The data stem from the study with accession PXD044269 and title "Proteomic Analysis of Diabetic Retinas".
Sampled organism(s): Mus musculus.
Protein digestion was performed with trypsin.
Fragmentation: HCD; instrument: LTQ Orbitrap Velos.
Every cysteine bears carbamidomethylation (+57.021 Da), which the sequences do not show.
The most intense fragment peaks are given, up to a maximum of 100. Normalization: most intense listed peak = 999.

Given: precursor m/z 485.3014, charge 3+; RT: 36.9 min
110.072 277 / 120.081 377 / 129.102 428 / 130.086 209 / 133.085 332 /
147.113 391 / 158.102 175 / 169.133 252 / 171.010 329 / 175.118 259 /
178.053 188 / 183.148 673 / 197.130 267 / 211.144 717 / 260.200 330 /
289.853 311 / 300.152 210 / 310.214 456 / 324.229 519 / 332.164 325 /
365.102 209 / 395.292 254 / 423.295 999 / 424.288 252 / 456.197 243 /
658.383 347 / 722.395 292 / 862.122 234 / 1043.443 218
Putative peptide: VPIIVPIMM(+15.99)LAIK
How sure: uncertain, 60%
Alternatives: VPIIVPIM(+15.99)MLAIK [uncertain, 40%]
From protein: AP-3 complex subunit beta-2 (Ap3b2, Q9JME5); Neutral mass: 1452.882 Da
Assignments under the best match: y1-H2O = 129.102, y1-NH3 = 130.086, y1 = 147.113, a2 = 169.133, b2 = 197.130, y2 = 260.200, b3 = 310.214, internal PII = 324.229, internal M(+15.99)LA = 332.164, b4 = 423.295, y6 = 722.395